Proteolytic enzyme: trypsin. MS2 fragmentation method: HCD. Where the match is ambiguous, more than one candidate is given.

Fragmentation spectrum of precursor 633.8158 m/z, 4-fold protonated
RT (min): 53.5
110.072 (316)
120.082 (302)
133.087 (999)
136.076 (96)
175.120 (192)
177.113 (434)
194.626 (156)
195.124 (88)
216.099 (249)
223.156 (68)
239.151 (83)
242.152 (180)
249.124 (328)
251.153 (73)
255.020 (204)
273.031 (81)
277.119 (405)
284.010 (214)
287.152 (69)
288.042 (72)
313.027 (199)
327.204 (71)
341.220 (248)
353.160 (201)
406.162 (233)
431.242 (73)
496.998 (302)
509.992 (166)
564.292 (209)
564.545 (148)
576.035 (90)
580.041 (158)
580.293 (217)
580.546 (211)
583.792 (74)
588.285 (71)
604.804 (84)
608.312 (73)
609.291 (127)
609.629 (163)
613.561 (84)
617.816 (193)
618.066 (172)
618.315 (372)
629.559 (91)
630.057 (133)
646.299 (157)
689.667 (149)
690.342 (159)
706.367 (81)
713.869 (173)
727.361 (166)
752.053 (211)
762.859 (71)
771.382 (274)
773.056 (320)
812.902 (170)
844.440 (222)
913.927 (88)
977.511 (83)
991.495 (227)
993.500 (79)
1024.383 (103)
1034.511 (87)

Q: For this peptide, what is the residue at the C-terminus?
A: Arginine, symbol R.

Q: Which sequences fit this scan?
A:
1. SQHILQHM(ox)DFLYYLSHDGRR (0.99)

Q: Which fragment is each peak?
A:
| m/z | ion |
|---|---|
| 175.12 | y1+ |
| 194.63 | y3++ |
| 727.36 | y6+ |
| 583.79 | y9++ |
| 713.87 | y11++ |
| 771.38 | y12++ |
| 609.29 | y14+++ |
| 689.67 | y16+++ |
| 773.06 | y18+++ |
| 580.04 | y18++++ |
| 216.10 | b2+ |
| 353.16 | b3+ |
| 844.44 | b7+ |
| 991.50 | b8+ |
| 762.86 | y12-NH3++ |
| 617.82 | precursor-CH4SO++++ |
| 629.56 | precursor-NH3++++ |
| 110.07 | imm. H |
| 120.08 | imm. F |
| 136.08 | imm. Y |
| 580.29 | y18++++ 13C |
| 580.55 | y18++++ 13C2 |
| 609.63 | y14+++ 13C |
| 618.07 | precursor-CH4SO++++ 13C |
| 618.32 | precursor-CH4SO++++ 13C2 |